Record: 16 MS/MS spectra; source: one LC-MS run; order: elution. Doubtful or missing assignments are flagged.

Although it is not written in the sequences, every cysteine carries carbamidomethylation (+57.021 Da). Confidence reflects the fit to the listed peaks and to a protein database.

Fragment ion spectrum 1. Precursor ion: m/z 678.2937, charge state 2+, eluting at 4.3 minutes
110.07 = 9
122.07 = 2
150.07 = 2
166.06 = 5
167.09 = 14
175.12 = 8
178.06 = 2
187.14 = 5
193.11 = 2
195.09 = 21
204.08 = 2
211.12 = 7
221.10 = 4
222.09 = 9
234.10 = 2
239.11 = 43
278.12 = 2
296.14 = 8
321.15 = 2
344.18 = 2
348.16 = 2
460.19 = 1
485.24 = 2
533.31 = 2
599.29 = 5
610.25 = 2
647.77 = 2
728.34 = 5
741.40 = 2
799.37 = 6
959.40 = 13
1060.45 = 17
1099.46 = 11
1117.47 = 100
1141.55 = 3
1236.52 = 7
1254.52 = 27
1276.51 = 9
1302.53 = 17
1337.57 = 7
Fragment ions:
110.07	imm(H)
167.09	HG-CO internal
175.12	y(1)
195.09	HG internal
211.12	a(2)
221.10	b(2)-H2O
239.11	b(2)
278.12	b(3)-H2O
296.14	b(3)
321.15	y(2)-NH3
485.24	y(3)
599.29	y(4)
728.34	y(5)
799.37	y(6)
959.40	y(7)
1060.45	y(8)
1099.46	y(9)-H2O
1117.47	y(9)
1236.52	y(10)-H2O
1254.52	y(10)
Peptide candidates:
#1 THGTCAENFYR (high, 99%)
Mods: only the fixed ones; Chemical formula: C57H82N18O19S; Intensity explained: 80%; Neutral mass: 1354.573 Da; Residues whose order the peaks leave open: F9-Y10

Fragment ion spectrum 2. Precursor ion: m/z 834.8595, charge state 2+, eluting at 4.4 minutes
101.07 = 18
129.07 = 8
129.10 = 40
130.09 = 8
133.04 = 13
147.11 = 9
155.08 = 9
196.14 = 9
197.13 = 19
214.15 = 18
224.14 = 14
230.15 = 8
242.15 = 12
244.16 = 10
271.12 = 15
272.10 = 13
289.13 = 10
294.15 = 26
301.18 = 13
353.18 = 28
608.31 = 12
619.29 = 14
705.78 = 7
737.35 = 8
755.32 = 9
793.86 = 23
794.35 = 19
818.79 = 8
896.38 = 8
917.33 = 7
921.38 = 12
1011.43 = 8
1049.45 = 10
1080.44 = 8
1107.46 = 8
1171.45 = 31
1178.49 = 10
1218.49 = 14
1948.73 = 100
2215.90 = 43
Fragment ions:
101.07	a(1)
129.10	y(1)-H2O
130.09	y(1)-NH3
133.04	imm(C(cam))
147.11	y(1)
214.15	a(2)
224.14	b(2)-H2O
230.15	y(2)-CH4SO
242.15	b(2)
294.15	y(2)
353.18	b(3)-NH3
608.31	y(5)
755.32	b(6)-H2O
1011.43	y(8)
1107.46	y(9)-CH4SO
1171.45	y(9)
Peptide candidates:
#1 QLQQCDCQNSLM(+15.99)K (high, 99%)
Mods: oxidation on M12; Chemical formula: C64H109N21O25S3; Intensity explained: 40%; Neutral mass: 1667.704 Da; Residues whose order the peaks leave open: Q1-L2, D6-Q8, N9-L11

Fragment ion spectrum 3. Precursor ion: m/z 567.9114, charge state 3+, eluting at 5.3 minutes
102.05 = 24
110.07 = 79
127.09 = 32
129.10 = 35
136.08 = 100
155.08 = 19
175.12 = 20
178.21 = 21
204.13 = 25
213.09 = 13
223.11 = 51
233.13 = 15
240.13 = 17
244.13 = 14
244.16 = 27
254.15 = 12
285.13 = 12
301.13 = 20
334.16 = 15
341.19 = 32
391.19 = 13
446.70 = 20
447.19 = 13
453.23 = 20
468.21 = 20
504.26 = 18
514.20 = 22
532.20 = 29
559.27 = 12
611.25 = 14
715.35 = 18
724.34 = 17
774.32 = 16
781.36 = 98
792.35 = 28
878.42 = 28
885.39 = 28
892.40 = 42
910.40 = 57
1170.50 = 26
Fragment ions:
102.05	imm(E)
110.07	imm(H)
127.09	a(2)
129.10	y(1)-H2O
136.08	imm(Y)
155.08	b(2)
204.13	y(2)
334.16	y(5)(2+)
341.19	y(3)
391.19	y(7)(2+)
446.70	y(8)-H2O(2+)
447.19	y(8)-NH3(2+)
468.21	b(5)-CH4SO
504.26	y(4)
514.20	b(5)-H2O
532.20	b(5)
611.25	b(6)-H2O
724.34	y(6)
774.32	y(13)(2+)
781.36	y(7)
892.40	y(8)-H2O
910.40	y(8)
Peptide candidates:
#1 GPEM(+15.99)TPYEGGYYHGK (high, 99%)
Mods: oxidation on M4; Chemical formula: C76H104N18O25S; Intensity explained: 66%; Neutral mass: 1700.712 Da; Residues whose order the peaks leave open: G1-P2, E3-T5, P6-Y7, G14-K15

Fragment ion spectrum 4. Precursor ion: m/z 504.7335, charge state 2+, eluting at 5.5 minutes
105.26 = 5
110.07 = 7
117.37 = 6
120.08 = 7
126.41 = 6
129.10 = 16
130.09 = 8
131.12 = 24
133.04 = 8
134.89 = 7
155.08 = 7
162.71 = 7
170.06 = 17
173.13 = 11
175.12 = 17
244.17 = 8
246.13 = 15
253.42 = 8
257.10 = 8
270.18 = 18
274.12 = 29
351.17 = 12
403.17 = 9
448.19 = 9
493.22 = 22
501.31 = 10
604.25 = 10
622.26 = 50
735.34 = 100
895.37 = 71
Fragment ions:
133.04	imm(C(cam))
175.12	y(1)
246.13	a(2)
274.12	b(2)
448.19	y(7)(2+)
493.22	y(4)
604.25	y(5)-H2O
622.26	y(5)
735.34	y(6)
895.37	y(7)
Peptide candidates:
#1 ICIECGTR (high, 99%)
Mods: only the fixed ones; Chemical formula: C39H69N13O14S2; Intensity explained: 62%; Neutral mass: 1007.452 Da; Residues whose order the peaks leave open: C5-T7

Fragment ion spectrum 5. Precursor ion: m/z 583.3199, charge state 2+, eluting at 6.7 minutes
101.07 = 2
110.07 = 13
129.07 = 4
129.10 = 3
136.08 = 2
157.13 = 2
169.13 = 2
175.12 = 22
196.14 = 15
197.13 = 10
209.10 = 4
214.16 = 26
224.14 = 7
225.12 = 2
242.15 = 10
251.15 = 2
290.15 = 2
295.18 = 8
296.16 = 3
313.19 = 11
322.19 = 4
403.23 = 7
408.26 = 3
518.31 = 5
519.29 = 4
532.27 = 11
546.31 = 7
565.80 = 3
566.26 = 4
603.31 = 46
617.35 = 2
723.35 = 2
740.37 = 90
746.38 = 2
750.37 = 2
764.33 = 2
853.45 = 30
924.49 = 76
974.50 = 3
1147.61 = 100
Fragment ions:
101.07	a(1)
110.07	imm(H)
175.12	y(1)
209.10	HA internal
214.16	a(2)
224.14	b(2)-H2O
225.12	b(2)-NH3
242.15	b(2)
251.15	LH internal
290.15	y(2)
295.18	b(3)-H2O
296.16	b(3)-NH3
313.19	b(3)
322.19	ALH internal
403.23	y(3)
408.26	b(4)-H2O
519.29	y(9)(2+)
532.27	y(4)
546.31	b(5)-NH3
603.31	y(5)
617.35	b(6)-NH3
723.35	y(6)-NH3
740.37	y(6)
746.38	b(7)-NH3
853.45	y(7)
924.49	y(8)
974.50	b(9)-NH3
Peptide candidates:
#1 QIALHAELDR (high, 99%)
Mods: none; Chemical formula: C50H84N16O16; Intensity explained: 72%; Neutral mass: 1164.625 Da; Residues whose order the peaks leave open: none

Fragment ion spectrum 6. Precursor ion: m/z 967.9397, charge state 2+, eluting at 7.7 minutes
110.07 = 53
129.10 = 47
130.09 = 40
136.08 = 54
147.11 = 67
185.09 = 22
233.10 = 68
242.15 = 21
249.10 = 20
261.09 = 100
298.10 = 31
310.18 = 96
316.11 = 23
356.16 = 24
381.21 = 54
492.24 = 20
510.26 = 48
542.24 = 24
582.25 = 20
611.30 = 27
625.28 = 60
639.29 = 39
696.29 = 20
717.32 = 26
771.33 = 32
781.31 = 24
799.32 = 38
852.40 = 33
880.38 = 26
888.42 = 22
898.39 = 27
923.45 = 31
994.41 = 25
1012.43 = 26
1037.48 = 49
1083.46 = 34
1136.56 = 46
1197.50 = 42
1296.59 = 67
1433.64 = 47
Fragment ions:
110.07	imm(H)
129.10	y(1)-H2O
130.09	y(1)-NH3
136.08	imm(Y)
147.11	y(1)
233.10	a(2)
242.15	IQ internal
261.09	b(2)
298.10	HC internal
310.18	y(2)
316.11	DEA internal
356.16	b(3)-H2O
381.21	y(3)
492.24	y(4)-H2O
510.26	y(4)
542.24	b(9)(2+)
611.30	a(5)
625.28	y(5)
639.29	b(5)
717.32	y(12)(2+)
771.33	a(6)
781.31	b(6)-H2O
799.32	b(6)
852.40	y(7)
880.38	b(7)-H2O
898.39	b(7)
923.45	y(8)
994.41	b(8)-H2O
1012.43	b(8)
1037.48	y(9)
1083.46	b(9)
1136.56	y(10)
1197.50	b(10)
1296.59	y(11)
1433.64	y(12)
Peptide candidates:
#1 EMIQHCVNANIDEAYK (high, 99%)
Mods: only the fixed ones; Chemical formula: C81H127N23O28S2; Intensity explained: 93%; Neutral mass: 1933.865 Da; Residues whose order the peaks leave open: E1-M2, I3-Q4

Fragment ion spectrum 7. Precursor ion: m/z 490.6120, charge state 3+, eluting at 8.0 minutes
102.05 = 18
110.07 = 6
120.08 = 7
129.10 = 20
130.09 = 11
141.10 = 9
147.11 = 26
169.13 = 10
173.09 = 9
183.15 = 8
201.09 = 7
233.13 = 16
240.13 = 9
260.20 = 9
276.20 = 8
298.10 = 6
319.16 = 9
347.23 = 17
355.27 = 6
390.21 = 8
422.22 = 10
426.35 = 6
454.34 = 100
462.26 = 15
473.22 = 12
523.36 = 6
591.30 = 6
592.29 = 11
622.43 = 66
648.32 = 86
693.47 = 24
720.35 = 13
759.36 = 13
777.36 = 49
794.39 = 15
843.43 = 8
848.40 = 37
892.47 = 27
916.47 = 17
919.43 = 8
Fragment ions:
102.05	imm(E)
129.10	y(1)-H2O
130.09	y(1)-NH3
147.11	y(1)
169.13	b(3)-H2O(2+)
173.09	AE-CO internal
201.09	AE internal
240.13	PAA internal
260.20	y(2)
276.20	b(5)(2+)
347.23	y(3)
355.27	b(3)
426.35	a(4)
454.34	b(4)
462.26	y(4)
591.30	y(5)
622.43	b(6)
648.32	y(6)
693.47	b(7)
759.36	y(7)-H2O
777.36	y(7)
848.40	y(8)
919.43	y(9)
Peptide candidates:
#1 KLLVPAAEGEDSLK (high, 99%)
Mods: none; Chemical formula: C65H112N16O22; Intensity explained: 75%; Neutral mass: 1468.814 Da; Residues whose order the peaks leave open: K1-L3

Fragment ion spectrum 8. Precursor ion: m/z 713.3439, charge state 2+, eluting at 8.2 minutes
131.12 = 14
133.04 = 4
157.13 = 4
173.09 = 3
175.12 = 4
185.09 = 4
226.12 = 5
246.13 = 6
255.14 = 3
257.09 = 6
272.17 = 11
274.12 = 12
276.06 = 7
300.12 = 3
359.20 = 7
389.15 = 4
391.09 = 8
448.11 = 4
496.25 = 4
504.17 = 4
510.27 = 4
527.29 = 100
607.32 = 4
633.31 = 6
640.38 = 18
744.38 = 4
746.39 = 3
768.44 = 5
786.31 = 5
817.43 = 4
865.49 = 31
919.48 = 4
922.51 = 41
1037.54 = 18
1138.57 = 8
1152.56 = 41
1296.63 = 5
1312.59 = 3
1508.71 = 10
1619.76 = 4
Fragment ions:
133.04	imm(C(cam))
175.12	y(1)
185.09	SP internal
226.12	PQ internal
246.13	a(2)
255.14	y(2)-NH3
272.17	y(2)
274.12	b(2)
276.06	CD internal
359.20	y(3)
389.15	b(3)
391.09	CDD internal
448.11	CDDG internal
504.17	b(4)
510.27	y(5)-NH3
527.29	y(5)
640.38	y(6)
768.44	y(7)
786.31	b(7)
865.49	y(8)
922.51	y(9)
1037.54	y(10)
1152.56	y(11)
1312.59	y(12)
Peptide candidates:
#1 LCDDGPQLPASPR (high, 99%)
Mods: only the fixed ones; Chemical formula: C59H96N18O21S; Intensity explained: 80%; Neutral mass: 1424.673 Da; Residues whose order the peaks leave open: P9-A10

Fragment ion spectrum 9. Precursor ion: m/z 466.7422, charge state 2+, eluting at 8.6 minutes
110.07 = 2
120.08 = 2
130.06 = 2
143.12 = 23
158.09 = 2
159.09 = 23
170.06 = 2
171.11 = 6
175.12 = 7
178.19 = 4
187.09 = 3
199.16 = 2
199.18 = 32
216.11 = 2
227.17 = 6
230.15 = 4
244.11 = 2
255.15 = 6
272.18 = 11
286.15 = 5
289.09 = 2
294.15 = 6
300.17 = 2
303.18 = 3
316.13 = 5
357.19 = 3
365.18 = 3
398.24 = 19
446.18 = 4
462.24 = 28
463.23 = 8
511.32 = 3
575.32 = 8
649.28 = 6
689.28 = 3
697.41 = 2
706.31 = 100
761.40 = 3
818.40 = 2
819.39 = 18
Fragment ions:
143.12	LG-CO internal
158.09	y(1)-NH3
159.09	imm(W)
171.11	LG internal
175.12	y(1)
199.18	a(2)
216.11	GW-CO internal
227.17	b(2)
244.11	GW internal
286.15	y(2)-NH3
289.09	CQ internal
303.18	y(2)
357.19	LGW internal
446.18	y(3)-NH3
649.28	y(4)
689.28	y(5)-NH3
706.31	y(5)
819.39	y(6)
Peptide candidates:
#1 LLGWCQR (high, 98%)
Mods: only the fixed ones; Chemical formula: C41H65N13O10S; Intensity explained: 66%; Neutral mass: 931.470 Da; Residues whose order the peaks leave open: W4-C5

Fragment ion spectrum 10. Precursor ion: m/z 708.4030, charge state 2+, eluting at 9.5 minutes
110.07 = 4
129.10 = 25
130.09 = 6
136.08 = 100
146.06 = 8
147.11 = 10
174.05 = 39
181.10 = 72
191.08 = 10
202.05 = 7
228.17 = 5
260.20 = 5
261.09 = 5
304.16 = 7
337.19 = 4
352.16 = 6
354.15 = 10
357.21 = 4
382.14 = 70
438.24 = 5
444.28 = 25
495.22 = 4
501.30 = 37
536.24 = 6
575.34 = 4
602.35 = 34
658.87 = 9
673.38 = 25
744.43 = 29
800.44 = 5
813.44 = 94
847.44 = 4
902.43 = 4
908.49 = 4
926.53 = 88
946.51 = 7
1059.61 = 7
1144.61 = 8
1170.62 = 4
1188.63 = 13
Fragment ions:
129.10	y(1)-H2O
130.09	y(1)-NH3
147.11	y(1)
228.17	b(2)
357.21	b(3)
575.34	y(5)
658.87	y(11)(2+)
800.44	y(7)-NH3
946.51	y(8)
1059.61	y(9)
1170.62	b(10)
1188.63	y(10)
Peptide candidates:
#1 VKELELELESVK (fairly high, 90%)
Mods: none; Chemical formula: C63H110N14O22; Intensity explained: 12%; Neutral mass: 1414.791 Da; Residues whose order the peaks leave open: E5-E7, L8-S10

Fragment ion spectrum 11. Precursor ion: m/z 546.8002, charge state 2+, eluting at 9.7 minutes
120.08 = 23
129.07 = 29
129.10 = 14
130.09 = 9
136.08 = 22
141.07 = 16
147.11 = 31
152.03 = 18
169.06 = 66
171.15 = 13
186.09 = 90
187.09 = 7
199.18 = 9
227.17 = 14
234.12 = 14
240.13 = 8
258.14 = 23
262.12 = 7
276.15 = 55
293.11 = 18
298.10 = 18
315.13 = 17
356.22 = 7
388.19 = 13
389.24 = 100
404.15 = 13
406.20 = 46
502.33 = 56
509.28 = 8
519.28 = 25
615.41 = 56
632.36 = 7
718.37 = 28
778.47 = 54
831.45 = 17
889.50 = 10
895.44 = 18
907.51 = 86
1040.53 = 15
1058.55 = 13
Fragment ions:
129.10	y(1)-H2O
130.09	y(1)-NH3
136.08	imm(Y)
147.11	y(1)
169.06	b(2)-NH3
186.09	b(2)
199.18	LI-CO internal
227.17	LI internal
258.14	y(2)-H2O
276.15	y(2)
293.11	EY internal
298.10	b(3)-NH3
315.13	b(3)
356.22	ILE internal
388.19	EYL-H2O internal
389.24	y(3)
406.20	EYL internal
502.33	y(4)
509.28	y(8)-H2O(2+)
519.28	EYLI internal
615.41	y(5)
778.47	y(6)
889.50	y(7)-H2O
907.51	y(7)
Peptide candidates:
#1 GQEYLILEK (low, 50%)
#2 GQEYIILEK (low, 50%)
These differ only by I and L, which have the same mass.
Neutral mass: 1091.586 Da

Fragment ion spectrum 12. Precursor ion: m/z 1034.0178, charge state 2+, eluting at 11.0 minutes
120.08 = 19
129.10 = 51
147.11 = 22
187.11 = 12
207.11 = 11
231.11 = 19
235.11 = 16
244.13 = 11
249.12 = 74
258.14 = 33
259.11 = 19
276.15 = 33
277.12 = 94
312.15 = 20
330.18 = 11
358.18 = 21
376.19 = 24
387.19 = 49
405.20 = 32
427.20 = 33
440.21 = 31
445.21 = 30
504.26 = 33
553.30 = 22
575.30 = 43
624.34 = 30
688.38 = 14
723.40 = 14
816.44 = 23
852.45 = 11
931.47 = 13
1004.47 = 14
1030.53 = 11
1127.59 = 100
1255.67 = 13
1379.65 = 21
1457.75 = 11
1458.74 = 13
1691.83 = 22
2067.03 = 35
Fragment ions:
120.08	imm(F)
129.10	y(1)-H2O
147.11	y(1)
187.11	VS internal
207.11	SF-CO internal
235.11	SF internal
244.13	DK internal
249.12	a(2)
258.14	y(2)-H2O
259.11	b(2)-H2O
276.15	y(2)
277.12	b(2)
312.15	PVD internal
358.18	b(3)-H2O
376.19	b(3)
387.19	y(3)-H2O
405.20	y(3)
440.21	PVDQ internal
445.21	b(4)-H2O
504.26	y(4)
553.30	PVDQI internal
575.30	y(5)
624.34	PVDQIA internal
688.38	y(6)
816.44	y(7)
931.47	y(8)
1030.53	y(9)
1127.59	y(10)
1379.65	b(12)
1457.75	y(13)
1691.83	y(15)
2067.03	prec
Peptide candidates:
#1 EFVSFSDKPVDQIAVEEK (high, 99%)
Mods: none; Chemical formula: C93H143N21O32; Intensity explained: 88%; Neutral mass: 2066.021 Da; Residues whose order the peaks leave open: E1-F2, S4-F5, S6-K8

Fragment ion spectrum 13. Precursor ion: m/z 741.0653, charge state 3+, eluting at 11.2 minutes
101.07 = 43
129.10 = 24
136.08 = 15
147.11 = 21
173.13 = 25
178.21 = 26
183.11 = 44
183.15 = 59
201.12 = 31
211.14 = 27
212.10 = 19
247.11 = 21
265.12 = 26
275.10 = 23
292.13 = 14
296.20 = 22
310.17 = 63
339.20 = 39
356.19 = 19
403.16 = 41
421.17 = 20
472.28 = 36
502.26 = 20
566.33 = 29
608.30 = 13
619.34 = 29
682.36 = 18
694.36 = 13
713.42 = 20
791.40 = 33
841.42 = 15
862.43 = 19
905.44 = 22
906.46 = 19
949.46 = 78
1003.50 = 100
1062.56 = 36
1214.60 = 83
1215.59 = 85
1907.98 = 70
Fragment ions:
101.07	imm(Q)
129.10	y(1)-H2O
136.08	imm(Y)
147.11	y(1)
173.13	a(2)
183.11	b(2)-H2O
183.15	LP-CO internal
201.12	b(2)
211.14	LP internal
212.10	PN internal
296.20	b(3)-H2O
310.17	y(2)
339.20	PLQ internal
356.19	LQGG internal
502.26	y(8)(2+)
566.33	PLQGGI internal
682.36	y(5)
841.42	b(16)-H2O(2+)
906.46	y(7)
1003.50	y(8)
1214.60	y(10)
1907.98	y(17)
Peptide candidates:
#1 VTLPLQGGIQPNPSHCLVYK (fairly high, 90%)
Mods: only the fixed ones; Chemical formula: C100H161N27O28S; Intensity explained: 59%; Neutral mass: 2220.174 Da; Residues whose order the peaks leave open: V1-T2, P4-Q10, P11-N12, S14-H15, C16-V18

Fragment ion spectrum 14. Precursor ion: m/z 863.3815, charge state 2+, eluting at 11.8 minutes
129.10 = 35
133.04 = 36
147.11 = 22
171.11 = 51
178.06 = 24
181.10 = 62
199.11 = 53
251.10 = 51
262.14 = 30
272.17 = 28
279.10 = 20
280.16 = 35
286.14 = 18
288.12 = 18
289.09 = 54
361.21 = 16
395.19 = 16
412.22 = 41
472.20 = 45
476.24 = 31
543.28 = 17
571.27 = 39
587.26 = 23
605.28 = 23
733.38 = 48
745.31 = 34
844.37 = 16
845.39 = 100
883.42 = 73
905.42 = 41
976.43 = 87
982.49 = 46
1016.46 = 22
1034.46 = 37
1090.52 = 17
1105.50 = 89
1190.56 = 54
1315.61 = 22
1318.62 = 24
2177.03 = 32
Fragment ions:
133.04	imm(C(cam))
251.10	a(2)
272.17	y(2)
279.10	b(2)
587.26	y(10)-NH3(2+)
845.39	y(7)
976.43	y(8)
1190.56	y(10)
1318.62	y(12)
Peptide candidates:
#1 DYEGATLMGCELNPR (fairly high, 90%)
Mods: only the fixed ones; Chemical formula: C71H112N20O26S2; Intensity explained: 28%; Neutral mass: 1724.748 Da; Residues whose order the peaks leave open: D1-Y2, G4-A5, T6-L7, G9-N13, P14-R15

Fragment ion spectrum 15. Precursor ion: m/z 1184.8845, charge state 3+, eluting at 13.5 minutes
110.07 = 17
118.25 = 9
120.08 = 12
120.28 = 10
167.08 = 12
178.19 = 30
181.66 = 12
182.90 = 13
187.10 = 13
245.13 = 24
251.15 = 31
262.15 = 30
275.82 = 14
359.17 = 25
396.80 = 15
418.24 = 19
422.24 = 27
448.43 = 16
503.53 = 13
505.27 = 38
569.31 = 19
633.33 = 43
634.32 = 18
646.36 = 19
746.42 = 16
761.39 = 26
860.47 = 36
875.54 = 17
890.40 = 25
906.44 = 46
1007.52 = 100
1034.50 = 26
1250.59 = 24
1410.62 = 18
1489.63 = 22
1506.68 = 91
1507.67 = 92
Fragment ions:
110.07	imm(H)
120.08	imm(F)
245.13	y(2)-NH3
251.15	b(2)
262.15	y(2)
359.17	PFN internal
418.24	y(4)
422.24	PPGAV internal
505.27	y(5)
569.31	PPGAVF internal
633.33	b(6)
746.42	y(7)
761.39	b(8)
860.47	b(9)
906.44	y(8)
1007.52	b(10)
1034.50	y(9)
1489.63	y(13)-NH3
1506.68	y(13)
Peptide candidates:
#1 HLTSPPGAVFPFNFQNEYPCNTQCIQSGVSR (fairly high, 90%)
Mods: only the fixed ones; Chemical formula: C156H230N44O48S2; Intensity explained: 64%; Neutral mass: 3551.632 Da; Residues whose order the peaks leave open: H1-L2, T3-P6, G7-A8, P11-Y18, P19-T22, I25-Q26, G28-V29, S30-R31

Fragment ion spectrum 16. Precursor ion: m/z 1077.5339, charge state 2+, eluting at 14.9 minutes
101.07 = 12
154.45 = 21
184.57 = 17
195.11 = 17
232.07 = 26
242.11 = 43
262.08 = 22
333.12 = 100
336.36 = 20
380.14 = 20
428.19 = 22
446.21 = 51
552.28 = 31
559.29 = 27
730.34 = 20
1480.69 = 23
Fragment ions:
101.07	imm(Q)
232.07	CA internal
262.08	b(2)
333.12	b(3)
428.19	b(4)-H2O
446.21	b(4)
552.28	y(4)
559.29	b(5)
Peptide candidates:
#1 TCALLVQLFDQNAQNYQK (fairly high, 90%)
Mods: only the fixed ones; Chemical formula: C94H148N26O30S; Intensity explained: 62%; Neutral mass: 2153.053 Da; Residues whose order the peaks leave open: T1-C2, V6-Q14, N15-K18

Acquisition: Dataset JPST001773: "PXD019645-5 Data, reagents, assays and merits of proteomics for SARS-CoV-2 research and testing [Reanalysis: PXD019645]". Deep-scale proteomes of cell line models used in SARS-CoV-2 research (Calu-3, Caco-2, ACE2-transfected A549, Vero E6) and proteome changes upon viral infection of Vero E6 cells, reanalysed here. Enzymatic digestion was performed using trypsin. Run on Orbitrap Fusion Lumos.